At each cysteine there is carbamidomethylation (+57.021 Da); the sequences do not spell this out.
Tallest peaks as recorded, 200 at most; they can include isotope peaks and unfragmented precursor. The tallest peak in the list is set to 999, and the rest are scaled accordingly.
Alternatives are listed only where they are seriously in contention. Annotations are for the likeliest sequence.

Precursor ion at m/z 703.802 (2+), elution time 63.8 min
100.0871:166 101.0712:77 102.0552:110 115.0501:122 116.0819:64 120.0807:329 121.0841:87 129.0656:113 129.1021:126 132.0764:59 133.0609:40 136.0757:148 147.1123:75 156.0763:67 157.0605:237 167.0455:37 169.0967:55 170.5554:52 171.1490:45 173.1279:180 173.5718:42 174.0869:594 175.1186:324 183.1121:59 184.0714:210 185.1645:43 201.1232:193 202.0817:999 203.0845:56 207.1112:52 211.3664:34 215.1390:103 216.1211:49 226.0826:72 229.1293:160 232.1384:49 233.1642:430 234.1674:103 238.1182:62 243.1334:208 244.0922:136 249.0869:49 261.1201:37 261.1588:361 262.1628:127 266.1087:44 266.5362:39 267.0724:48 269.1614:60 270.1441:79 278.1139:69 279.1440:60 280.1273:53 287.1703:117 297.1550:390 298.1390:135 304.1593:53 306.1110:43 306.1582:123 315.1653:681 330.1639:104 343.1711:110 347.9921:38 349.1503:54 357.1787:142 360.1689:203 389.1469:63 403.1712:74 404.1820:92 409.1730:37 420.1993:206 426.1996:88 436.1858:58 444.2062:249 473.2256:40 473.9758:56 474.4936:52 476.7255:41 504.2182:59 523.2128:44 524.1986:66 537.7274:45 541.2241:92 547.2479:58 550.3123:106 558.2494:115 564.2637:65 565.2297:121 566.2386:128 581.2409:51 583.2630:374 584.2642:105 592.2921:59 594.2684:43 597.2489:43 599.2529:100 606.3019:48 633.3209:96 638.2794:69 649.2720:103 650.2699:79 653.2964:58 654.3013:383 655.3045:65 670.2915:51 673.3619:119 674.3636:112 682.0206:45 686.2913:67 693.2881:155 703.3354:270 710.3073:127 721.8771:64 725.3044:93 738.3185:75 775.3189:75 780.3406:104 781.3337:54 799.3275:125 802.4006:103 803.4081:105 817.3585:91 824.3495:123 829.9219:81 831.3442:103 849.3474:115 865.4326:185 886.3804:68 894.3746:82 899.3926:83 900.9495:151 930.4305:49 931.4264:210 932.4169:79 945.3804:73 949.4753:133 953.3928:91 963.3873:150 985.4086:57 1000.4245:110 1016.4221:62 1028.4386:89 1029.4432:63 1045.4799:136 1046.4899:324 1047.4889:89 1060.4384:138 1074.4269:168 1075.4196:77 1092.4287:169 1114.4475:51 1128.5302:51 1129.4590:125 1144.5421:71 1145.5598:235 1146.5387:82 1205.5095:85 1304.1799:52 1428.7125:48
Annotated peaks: no assignments
Putative peptide: unassigned

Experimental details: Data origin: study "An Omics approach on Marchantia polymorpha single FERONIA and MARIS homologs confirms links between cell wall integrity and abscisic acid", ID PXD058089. Sample origin: Marchantia polymorpha. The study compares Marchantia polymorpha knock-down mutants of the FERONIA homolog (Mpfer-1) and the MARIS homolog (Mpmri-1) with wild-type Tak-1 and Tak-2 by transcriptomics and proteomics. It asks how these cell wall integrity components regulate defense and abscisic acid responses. Conditions of this sample: run type: fraction series; material: thallus with rhizoids; pooled conditions: Tak-1, Tak-2, Mpfer-1, Mpmri-1; extract: strong cation exchange fractionation; fraction: SCX fraction 7. Digest: trypsin. Fragmentation by HCD; spectra measured on Q Exactive Plus.